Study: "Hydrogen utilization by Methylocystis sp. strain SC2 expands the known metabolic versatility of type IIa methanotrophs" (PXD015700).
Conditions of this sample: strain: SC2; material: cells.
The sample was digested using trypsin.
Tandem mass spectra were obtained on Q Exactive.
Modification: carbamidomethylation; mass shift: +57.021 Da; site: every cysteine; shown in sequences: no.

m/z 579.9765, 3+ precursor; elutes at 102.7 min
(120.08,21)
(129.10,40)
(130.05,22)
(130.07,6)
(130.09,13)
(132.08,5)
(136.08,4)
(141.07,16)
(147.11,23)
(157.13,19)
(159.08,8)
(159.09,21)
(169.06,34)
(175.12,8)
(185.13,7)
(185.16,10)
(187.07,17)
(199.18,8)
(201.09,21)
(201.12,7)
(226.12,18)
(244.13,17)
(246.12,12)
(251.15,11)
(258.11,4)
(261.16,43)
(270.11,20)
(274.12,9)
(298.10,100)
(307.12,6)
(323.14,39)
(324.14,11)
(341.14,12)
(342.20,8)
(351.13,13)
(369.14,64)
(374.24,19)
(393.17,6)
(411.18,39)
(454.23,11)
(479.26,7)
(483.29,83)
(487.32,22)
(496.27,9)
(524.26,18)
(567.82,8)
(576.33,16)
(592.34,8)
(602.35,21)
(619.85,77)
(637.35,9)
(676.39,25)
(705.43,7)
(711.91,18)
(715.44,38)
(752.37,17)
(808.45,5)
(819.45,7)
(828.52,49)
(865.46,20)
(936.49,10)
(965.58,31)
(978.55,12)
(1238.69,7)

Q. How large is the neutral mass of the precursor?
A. 1736.908 Da = 3 × (m/z − 1.00728).

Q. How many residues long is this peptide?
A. Peptide length = 15 residues.

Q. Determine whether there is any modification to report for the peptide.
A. No modifications to list.

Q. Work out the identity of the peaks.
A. 129.10 is y1-H2O | 130.09 is y1-NH3 | 147.11 is y1 | 157.13 is int AI-CO | 159.08 is a2 | 159.09 is immonium W | 169.06 is b2-H2O | 185.13 is int AI | 187.07 is b2 | 201.09 is int EA | 201.12 is int IS | 244.13 is y2-NH3 | 246.12 is int SW-CO | 251.15 is int HL | 258.11 is int GEA | 261.16 is y2 | 274.12 is int SW | 298.10 is b3-H2O | 324.14 is int WH | 342.20 is int LLD | 369.14 is b4-H2O | 374.24 is y3 | 393.17 is int SWH-H2O | 411.18 is int SWH | 479.26 is int HLLD | 483.29 is y8 2+ | 487.32 is y4 | 524.26 is int ISWH | 567.82 is y9-NH3 2+ | 576.33 is y9 2+ | 602.35 is y5 | 619.85 is y10 2+ | 676.39 is y11 2+ | 711.91 is y12 2+ | 715.44 is y6 | 828.52 is y7 | 965.58 is y8 | 1238.69 is y10

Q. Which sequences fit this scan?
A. {"EGEAISWHLLDILNK": "99%"}